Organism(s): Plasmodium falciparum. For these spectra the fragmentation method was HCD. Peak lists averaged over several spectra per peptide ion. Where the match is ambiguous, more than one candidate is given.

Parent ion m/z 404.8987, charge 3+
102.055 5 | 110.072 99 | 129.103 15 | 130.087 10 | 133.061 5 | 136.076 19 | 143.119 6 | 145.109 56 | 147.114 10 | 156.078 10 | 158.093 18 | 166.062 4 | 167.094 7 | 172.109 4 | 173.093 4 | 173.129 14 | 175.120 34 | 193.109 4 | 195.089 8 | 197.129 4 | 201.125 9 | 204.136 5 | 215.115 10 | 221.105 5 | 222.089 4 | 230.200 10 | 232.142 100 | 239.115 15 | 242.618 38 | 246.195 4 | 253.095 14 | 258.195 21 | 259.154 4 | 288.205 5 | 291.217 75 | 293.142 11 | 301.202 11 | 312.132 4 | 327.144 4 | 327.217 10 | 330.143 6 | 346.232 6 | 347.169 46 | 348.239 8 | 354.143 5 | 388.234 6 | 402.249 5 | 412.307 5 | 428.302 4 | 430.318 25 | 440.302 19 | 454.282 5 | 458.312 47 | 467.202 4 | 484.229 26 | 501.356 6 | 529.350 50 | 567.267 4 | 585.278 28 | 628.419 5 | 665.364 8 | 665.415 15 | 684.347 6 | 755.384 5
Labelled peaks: y1 175.120; y2 232.142; y3 347.169; y4 484.229; y4++ 242.618; y5 585.278; y5++ 293.142; y6 684.347; y7 755.384; b1 258.195; b3 458.312; b4 529.350; b5 628.419; y1-NH3 158.093; y2-NH3 215.115; y3-NH3 330.143; y4-NH3 467.202; y5-H2O 567.267; b2-H2O 327.217; b3-H2O 440.302; a1 230.200; a3 430.318; a4 501.356; int. SI-CO 173.129; int. SI 201.125; int. TH-H2O 221.105; int. TH 239.115; int. HD 253.095; int. THD 354.143; Imm-H 110.072; cleaved tag 145.109
Top hit: [+144.1021]-LSIAVTHDGR
ID confidence: 0.99
Modified residues: an iTRAQ 4-plex tag on the N-terminus
Elemental formula: C49[13C]3H89N16[15N]O16
Calculated monoisotopic mass: 1211.6744 Da
Intensity explained: 72%
Bond coverage: 8 of 9